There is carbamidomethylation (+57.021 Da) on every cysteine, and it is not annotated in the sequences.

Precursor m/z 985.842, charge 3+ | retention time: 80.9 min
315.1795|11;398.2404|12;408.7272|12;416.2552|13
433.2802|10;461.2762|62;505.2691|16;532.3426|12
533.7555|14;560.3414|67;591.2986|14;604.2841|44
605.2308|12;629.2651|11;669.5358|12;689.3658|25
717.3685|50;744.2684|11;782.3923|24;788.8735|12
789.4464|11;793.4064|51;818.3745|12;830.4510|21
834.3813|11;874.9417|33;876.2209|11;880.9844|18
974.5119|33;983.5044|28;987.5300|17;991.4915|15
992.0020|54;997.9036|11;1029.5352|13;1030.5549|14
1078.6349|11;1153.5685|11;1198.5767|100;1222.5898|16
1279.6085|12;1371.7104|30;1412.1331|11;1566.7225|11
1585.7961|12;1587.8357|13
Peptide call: VYVVVPMWPEGLPESGSVQAILDWQR (prob. 0.90)
Mods: none
Formula: C137H207N33O38S
Explained intensity: 47%
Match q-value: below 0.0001
Neutral mass: 2954.504 Da
Labelled peaks: 433.2802 (a4); 461.2762 (b4); 560.3414 (b5); 604.2841 (y4); 717.3685 (y5); 793.4064 (y14^2); 830.4510 (y6); 974.5119 (b8); 991.4915 (y18^2); 1029.5352 (y8); 1198.5767 (y21^2); 1585.7961 (y14)

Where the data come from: This one is from Arabidopsis thaliana. Recorded for this sample: extract: IgG bead affinity purification, in-gel tryptic digest. The digestion used trypsin. Spectrometer: maXis.